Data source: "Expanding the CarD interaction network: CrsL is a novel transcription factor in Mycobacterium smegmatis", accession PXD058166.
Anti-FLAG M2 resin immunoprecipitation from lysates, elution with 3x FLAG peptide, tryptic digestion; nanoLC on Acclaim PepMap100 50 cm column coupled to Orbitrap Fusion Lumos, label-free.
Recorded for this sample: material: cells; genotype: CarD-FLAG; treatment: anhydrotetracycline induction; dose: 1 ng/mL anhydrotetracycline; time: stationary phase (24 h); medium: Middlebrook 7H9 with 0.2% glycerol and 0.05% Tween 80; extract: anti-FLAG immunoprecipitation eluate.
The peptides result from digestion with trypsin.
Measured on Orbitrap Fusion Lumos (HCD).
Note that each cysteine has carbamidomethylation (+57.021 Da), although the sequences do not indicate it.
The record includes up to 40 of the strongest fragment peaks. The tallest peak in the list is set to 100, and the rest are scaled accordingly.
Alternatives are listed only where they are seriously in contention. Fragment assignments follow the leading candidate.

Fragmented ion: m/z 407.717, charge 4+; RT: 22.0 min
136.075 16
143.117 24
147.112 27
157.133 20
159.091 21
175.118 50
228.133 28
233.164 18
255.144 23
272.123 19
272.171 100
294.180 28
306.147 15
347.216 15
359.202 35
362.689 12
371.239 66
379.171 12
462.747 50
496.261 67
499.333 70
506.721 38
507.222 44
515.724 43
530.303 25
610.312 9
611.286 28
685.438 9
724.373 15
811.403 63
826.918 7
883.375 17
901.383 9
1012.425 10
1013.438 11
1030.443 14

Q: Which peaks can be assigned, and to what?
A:
ion	m/z
imm W	159.09
y1	175.12
y2-NH3	255.14
y2	272.17
y3	371.24
b6^2	379.17
y4	499.33
b8-H2O^2	506.72
b8-H2O^2 iso1	507.22
b8^2	515.72
y6	685.44
b8-H2O	1012.43
b8	1030.44

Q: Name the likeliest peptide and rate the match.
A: HFRDNSWSVKVPR (99%)